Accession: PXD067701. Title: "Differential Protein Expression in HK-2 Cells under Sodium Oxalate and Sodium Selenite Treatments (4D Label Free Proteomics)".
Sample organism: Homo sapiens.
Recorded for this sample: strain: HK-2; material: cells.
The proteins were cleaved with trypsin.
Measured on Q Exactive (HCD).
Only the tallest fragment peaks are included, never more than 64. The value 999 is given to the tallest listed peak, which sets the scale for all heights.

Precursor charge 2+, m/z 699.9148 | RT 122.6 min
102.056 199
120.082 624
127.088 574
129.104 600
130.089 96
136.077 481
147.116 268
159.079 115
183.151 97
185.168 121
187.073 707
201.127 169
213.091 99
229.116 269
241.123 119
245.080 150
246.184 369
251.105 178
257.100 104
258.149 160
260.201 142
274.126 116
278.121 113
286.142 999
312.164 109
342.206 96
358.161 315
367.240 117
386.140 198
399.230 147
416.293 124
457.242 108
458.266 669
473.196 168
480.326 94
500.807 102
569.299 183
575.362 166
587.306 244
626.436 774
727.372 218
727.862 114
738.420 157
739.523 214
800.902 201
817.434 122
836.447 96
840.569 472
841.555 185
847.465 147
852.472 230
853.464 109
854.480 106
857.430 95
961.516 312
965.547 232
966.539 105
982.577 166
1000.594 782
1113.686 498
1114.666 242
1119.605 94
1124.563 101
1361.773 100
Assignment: DAVLC[+57.0215]TLPLGVLK
Estimated confidence: 99%
Elemental formula: C63H111N15O18S; Explained intensity: 41%; Backbone bonds with an ion: 9 of 12; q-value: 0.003; Species: Homo sapiens; Neutral mass: 1397.815 Da; Cleavage: one end was not made by the enzyme; Residues the ladder does not order: D1-A2, P8-L9, G10-V11
Peak labels:
102.056 199 unknown
120.082 624 unknown
127.088 574 unknown
129.104 600 y1-H2O
130.089 96 y1-NH3
136.077 481 unknown
147.116 268 y1
159.079 115 a2
183.151 97 unknown
185.168 121 unknown
187.073 707 b2
201.127 169 unknown
213.091 99 unknown
229.116 269 unknown
241.123 119 unknown
245.080 150 unknown
246.184 369 unknown
251.105 178 unknown
257.100 104 unknown
258.149 160 a3
260.201 142 y2
274.126 116 unknown
278.121 113 unknown
286.142 999 b3
312.164 109 unknown
342.206 96 unknown
358.161 315 unknown
367.240 117 internal PLGV
386.140 198 unknown
399.230 147 b4
416.293 124 y4
457.242 108 unknown
458.266 669 unknown
473.196 168 unknown
480.326 94 internal PLGVL
500.807 102 y9++
569.299 183 unknown
575.362 166 unknown
587.306 244 unknown
626.436 774 y6
727.372 218 unknown
727.862 114 unknown
738.420 157 unknown
739.523 214 y7
800.902 201 unknown
817.434 122 unknown
836.447 96 unknown
840.569 472 y8
841.555 185 unknown
847.465 147 unknown
852.472 230 unknown
853.464 109 unknown
854.480 106 unknown
857.430 95 unknown
961.516 312 unknown
965.547 232 unknown
966.539 105 unknown
982.577 166 unknown
1000.594 782 y9
1113.686 498 y10
1114.666 242 unknown
1119.605 94 unknown
1124.563 101 unknown
1361.773 100 unknown